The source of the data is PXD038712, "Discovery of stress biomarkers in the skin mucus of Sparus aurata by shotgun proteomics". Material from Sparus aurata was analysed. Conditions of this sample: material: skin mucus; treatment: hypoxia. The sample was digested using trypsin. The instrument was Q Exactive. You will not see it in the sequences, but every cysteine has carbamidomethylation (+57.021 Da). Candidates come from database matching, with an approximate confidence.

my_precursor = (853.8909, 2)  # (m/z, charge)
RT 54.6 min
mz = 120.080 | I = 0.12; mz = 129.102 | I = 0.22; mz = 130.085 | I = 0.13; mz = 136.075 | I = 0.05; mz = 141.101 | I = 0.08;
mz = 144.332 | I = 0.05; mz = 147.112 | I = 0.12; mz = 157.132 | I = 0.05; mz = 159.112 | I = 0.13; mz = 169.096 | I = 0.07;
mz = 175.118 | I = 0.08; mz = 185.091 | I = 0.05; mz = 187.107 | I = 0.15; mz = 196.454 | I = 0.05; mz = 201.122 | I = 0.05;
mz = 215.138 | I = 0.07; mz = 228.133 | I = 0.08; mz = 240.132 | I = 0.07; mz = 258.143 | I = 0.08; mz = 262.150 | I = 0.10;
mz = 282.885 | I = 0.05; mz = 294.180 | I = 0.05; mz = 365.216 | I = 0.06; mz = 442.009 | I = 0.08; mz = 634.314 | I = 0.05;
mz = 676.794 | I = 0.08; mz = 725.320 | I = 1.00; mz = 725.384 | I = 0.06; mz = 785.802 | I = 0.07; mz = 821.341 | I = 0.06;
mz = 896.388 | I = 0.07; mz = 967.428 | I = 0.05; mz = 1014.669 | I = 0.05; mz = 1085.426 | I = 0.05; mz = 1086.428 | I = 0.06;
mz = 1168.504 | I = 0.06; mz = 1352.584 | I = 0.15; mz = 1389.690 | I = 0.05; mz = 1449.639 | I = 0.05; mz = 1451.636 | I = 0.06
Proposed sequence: SVAPPSSNAGGGMNDAFK - high
Chemical formula: C71H111N21O26S
Calculated mass: 1705.7730 Da
Precursor mass error: -3.4 ppm
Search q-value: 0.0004
Protein: Far upstream element (FUSE) binding protein 1 (FUBP1, A0A671VBB2)
Measured neutral mass: 1705.767 Da
Residues the ladder does not order: S1-V2, P5-S6, S7-N8, M13-D15
Peak labels:
mz = 120.080 | I = 0.12 | assignment = imm(F); mz = 129.102 | I = 0.22 | assignment = y1-H2O; mz = 130.085 | I = 0.13 | assignment = y1-NH3; mz = 136.075 | I = 0.05 | assignment = ?; mz = 141.101 | I = 0.08 | assignment = ?;
mz = 144.332 | I = 0.05 | assignment = ?; mz = 147.112 | I = 0.12 | assignment = y1; mz = 157.132 | I = 0.05 | assignment = ?; mz = 159.112 | I = 0.13 | assignment = a2; mz = 169.096 | I = 0.07 | assignment = b2-H2O;
mz = 175.118 | I = 0.08 | assignment = ?; mz = 185.091 | I = 0.05 | assignment = int(PS); mz = 187.107 | I = 0.15 | assignment = b2; mz = 196.454 | I = 0.05 | assignment = ?; mz = 201.122 | I = 0.05 | assignment = ?;
mz = 215.138 | I = 0.07 | assignment = ?; mz = 228.133 | I = 0.08 | assignment = ?; mz = 240.132 | I = 0.07 | assignment = b3-H2O; mz = 258.143 | I = 0.08 | assignment = b3; mz = 262.150 | I = 0.10 | assignment = ?;
mz = 282.885 | I = 0.05 | assignment = ?; mz = 294.180 | I = 0.05 | assignment = y2; mz = 365.216 | I = 0.06 | assignment = y3; mz = 442.009 | I = 0.08 | assignment = ?; mz = 634.314 | I = 0.05 | assignment = ?;
mz = 676.794 | I = 0.08 | assignment = y14 2+; mz = 725.320 | I = 1.00 | assignment = y6; mz = 725.384 | I = 0.06 | assignment = ?; mz = 785.802 | I = 0.07 | assignment = ?; mz = 821.341 | I = 0.06 | assignment = ?;
mz = 896.388 | I = 0.07 | assignment = y9; mz = 967.428 | I = 0.05 | assignment = y10; mz = 1014.669 | I = 0.05 | assignment = ?; mz = 1085.426 | I = 0.05 | assignment = ?; mz = 1086.428 | I = 0.06 | assignment = ?;
mz = 1168.504 | I = 0.06 | assignment = y12; mz = 1352.584 | I = 0.15 | assignment = y14; mz = 1389.690 | I = 0.05 | assignment = ?; mz = 1449.639 | I = 0.05 | assignment = y15; mz = 1451.636 | I = 0.06 | assignment = ?